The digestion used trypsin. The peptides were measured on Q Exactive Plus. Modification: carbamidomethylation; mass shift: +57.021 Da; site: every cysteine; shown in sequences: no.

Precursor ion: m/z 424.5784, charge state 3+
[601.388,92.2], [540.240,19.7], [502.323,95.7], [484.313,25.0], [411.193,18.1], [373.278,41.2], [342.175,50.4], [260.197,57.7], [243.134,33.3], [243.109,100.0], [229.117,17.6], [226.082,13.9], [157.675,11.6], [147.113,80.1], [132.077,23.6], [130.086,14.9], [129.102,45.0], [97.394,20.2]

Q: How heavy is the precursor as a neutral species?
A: The value is 1270.713 Da, the product of (m/z − 1.00728) and 3.

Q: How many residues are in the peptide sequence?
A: The peptide is 11 residues long.

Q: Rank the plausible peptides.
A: NQVSELVELLK (confidence 0.99)

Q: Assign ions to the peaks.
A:
m/z 147.113: y(1)
m/z 260.197: y(2)
m/z 373.278: y(3)
m/z 502.323: y(4)
m/z 601.388: y(5)
m/z 243.109: b(2)
m/z 342.175: b(3)
m/z 129.102: y(1)-H2O
m/z 130.086: y(1)-NH3
m/z 484.313: y(4)-H2O
m/z 226.082: b(2)-NH3
m/z 411.193: b(4)-H2O
m/z 540.240: b(5)-H2O
m/z 229.117: internal-VE
m/z 243.134: internal-EL

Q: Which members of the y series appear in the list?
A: y1, y2, y3, y4 and y5.

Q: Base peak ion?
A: It is b(2) at m/z 243.109: the first 2 residues (NQ), charge 1+.

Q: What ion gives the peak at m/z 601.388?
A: That peak, m/z 601.388, is y(5): the last 5 residues (VELLK), charge 1+.